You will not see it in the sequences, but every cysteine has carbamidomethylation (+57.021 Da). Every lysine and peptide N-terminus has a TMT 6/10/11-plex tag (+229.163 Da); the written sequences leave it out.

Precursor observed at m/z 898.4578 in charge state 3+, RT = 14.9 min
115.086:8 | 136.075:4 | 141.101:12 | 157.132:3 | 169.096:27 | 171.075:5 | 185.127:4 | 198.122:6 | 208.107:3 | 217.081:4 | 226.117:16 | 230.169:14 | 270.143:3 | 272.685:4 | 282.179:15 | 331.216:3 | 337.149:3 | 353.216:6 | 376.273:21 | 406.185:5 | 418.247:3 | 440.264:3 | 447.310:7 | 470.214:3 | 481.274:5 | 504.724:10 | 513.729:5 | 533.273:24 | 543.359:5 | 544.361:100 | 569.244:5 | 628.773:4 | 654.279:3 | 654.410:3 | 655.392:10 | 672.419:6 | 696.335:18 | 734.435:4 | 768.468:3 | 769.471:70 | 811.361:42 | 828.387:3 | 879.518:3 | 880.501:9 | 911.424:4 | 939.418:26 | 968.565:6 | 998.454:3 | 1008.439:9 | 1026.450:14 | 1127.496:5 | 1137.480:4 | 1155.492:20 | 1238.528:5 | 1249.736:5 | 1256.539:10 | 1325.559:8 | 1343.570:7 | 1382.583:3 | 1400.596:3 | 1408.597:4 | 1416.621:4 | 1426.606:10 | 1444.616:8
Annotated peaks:
136.08	imm Y
141.10	int. PA-CO
157.13	int. AL-CO
169.10	int. PA
185.13	int. AL
198.12	int. QP-CO
217.08	int. SE
226.12	int. QP
230.17	whole tag
270.14	int. TPA
272.69	y3 2+
282.18	int. PAL
331.22	b1
353.22	int. PALA
376.27	y1
418.25	b2
447.31	y2
481.27	int. PALAQ
533.27	b3
544.36	y3
654.41	y4-H2O
655.39	y4-NH3
672.42	y4
696.34	b4
769.47	y5
811.36	b5
880.50	y6-NH3
911.42	a6
939.42	b6
968.57	y7
998.45	a7
1008.44	b7-H2O
1026.45	b7
1127.50	a8
1137.48	b8-H2O
1155.49	b8
1238.53	b9-H2O
1249.74	y10
1256.54	b9
1325.56	b10-H2O
1343.57	b10
1416.62	a11
1426.61	b11-H2O
1444.62	b11
Assignment: TSDYDQSETSTPALAQPQPAK
P(correct): 99%
Precursor error: -3.0 ppm
Matched intensity: 87%
Measured neutral mass: 2692.352 Da
Order taken from the database: P12-L14, A15-Q16

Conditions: Proteins were digested with trypsin. Acquired with HCD fragmentation.